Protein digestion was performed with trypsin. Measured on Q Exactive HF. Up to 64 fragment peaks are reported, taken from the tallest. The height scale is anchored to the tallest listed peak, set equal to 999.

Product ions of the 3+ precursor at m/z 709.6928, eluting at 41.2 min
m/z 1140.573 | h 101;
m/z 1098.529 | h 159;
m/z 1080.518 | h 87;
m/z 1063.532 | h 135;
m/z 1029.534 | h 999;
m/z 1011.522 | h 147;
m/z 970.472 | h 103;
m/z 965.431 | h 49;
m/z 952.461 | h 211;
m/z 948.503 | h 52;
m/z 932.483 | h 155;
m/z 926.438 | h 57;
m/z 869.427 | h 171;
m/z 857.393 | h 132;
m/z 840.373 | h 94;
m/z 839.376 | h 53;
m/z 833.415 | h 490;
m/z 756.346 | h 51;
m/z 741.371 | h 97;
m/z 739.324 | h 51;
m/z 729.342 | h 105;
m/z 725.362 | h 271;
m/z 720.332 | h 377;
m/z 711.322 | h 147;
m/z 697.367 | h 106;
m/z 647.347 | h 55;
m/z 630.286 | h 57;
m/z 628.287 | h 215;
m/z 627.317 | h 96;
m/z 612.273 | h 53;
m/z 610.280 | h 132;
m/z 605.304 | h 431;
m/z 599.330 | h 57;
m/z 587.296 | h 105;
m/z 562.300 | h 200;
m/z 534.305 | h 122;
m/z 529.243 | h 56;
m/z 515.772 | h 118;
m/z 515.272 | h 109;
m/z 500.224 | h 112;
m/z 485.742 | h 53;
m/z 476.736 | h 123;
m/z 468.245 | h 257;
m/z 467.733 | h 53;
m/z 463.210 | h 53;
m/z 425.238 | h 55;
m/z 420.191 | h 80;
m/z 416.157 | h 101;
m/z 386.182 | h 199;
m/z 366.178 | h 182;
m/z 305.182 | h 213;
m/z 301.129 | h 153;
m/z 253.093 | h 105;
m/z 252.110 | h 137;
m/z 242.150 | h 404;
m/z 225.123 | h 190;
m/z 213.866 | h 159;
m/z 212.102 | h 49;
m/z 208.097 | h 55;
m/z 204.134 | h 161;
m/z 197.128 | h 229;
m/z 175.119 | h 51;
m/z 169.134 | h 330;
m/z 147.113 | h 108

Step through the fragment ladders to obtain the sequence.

A precursor at m/z 709.6928 with charge 3+ means a neutral mass of 2126.057 Da.

The y series goes from the C-terminus, and its starting value is water plus a proton (19.018):
y1 147.113: +128.095 = K
y2 204.134: +57.021 = G
y3 305.182: +101.048 = T
y4 468.245: +163.063 = Y
y5 605.304: +137.059 = H
y6 720.332: +115.028 = D
y7 833.415: +113.083 = L/I
y8 932.483: +99.068 = V
y9 1029.534: +97.051 = P
Intact peptide (MH+) less the final y ion: 1097.53 = a gap of unknown composition

The b series is read from the N-terminus and starts from a proton (1.007):
b2 242.150: +241.143 = a gap consistent with L/I + Q
b? 741.371: +499.221 = a gap of unknown composition
b? 869.427: +128.056 = Q
b? 970.472: +101.045 = T
b? 1098.529: +128.057 = Q

Result: [241.143][499.221]QTQPVLDHYTGK, incomplete where a mass is shown. Any L could be I.

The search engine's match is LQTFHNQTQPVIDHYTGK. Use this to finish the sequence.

- LQ: calculated 241.143, observed 241.143
- TFHN: calculated 499.218, observed 499.221
Its calculated mass is 2126.055 Da, and the precursor gives 2126.057.

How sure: high
Labelled peaks: 147.113 y1; 169.134 internal PV-CO; 197.128 internal PV; 204.134 y2; 225.123 b2-NH3; 242.150 b2; 252.110 internal HN; 253.093 internal DH; 301.129 internal HY; 305.182 y3; 366.178 internal IDH; 386.182 internal TFH; 416.157 internal DHY; 425.238 internal PVID; 468.245 y4; 476.736 b8-H2O(2+); 485.742 b8(2+); 500.224 internal TFHN; 515.272 y9(2+); 515.772 y9(2+)+i; 529.243 internal IDHY; 562.300 internal PVIDH; 587.296 y5-H2O; 605.304 y5; 720.332 y6; 725.362 internal PVIDHY; 741.371 b6; 833.415 y7; 869.427 b7; 932.483 y8; 952.461 b8-H2O; 970.472 b8; 1011.522 y9-H2O; 1029.534 y9; 1080.518 b9-H2O; 1098.529 b9; 1140.573 y10-NH3